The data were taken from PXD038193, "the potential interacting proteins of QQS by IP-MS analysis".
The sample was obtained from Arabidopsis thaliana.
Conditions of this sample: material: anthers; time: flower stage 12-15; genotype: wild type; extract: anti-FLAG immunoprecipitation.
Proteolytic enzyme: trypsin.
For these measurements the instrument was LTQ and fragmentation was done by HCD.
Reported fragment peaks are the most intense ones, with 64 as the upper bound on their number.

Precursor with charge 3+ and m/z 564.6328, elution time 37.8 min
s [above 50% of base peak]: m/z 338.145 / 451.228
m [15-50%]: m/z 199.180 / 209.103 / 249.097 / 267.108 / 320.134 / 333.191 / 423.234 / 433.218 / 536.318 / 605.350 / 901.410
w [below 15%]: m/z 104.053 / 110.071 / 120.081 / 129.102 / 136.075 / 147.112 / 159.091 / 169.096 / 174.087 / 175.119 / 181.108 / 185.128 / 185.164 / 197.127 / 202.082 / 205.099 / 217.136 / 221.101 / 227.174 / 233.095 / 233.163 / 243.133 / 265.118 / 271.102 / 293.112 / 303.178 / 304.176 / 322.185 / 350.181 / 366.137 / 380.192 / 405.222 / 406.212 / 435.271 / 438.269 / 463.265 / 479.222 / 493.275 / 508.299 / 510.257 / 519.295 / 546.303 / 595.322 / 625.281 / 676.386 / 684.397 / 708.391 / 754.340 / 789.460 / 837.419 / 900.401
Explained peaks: y5 at 605.35 | imm H at 110.07 | imm F at 120.08 | y6 at 676.39 | b2 at 202.08 | y5^2 at 303.18 | a2 at 174.09 | y4 at 508.30 | y1 at 175.12 | b3-H2O at 271.10
Top candidate: NSSFLEGPALAPPHVR [fair]
Observed mass: 1690.877 Da